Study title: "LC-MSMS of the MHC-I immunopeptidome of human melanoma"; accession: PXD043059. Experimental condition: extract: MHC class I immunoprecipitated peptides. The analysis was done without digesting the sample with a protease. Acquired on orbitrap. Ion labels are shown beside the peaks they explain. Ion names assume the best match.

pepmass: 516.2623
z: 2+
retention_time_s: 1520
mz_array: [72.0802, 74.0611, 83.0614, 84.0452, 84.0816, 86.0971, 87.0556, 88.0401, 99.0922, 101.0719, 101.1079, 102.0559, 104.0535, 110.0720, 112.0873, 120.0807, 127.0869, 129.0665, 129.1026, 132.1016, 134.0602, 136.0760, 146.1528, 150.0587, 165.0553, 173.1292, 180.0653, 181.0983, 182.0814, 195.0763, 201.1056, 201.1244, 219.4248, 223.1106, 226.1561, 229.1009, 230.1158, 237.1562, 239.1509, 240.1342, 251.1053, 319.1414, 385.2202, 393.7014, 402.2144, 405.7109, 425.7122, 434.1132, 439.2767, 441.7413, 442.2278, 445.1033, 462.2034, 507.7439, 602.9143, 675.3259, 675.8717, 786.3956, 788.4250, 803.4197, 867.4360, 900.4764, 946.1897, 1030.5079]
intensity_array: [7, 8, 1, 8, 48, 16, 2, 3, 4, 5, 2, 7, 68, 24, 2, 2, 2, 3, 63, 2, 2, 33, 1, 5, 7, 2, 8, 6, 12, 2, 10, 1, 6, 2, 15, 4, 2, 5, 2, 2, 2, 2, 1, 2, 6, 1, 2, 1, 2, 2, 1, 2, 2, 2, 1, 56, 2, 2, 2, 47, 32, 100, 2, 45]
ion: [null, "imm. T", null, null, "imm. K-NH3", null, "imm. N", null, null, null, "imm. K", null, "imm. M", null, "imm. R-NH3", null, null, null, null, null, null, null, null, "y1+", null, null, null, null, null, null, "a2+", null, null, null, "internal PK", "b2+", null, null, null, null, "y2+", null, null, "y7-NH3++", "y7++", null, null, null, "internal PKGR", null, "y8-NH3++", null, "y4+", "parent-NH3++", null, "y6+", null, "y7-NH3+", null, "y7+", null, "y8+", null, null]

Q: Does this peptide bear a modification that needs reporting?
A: No, none to report.

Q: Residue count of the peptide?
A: 9 residues in total.

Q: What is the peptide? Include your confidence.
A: MPKGRPNTM 99%

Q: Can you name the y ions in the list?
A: y1, y2, y4, y6, y7 and y8.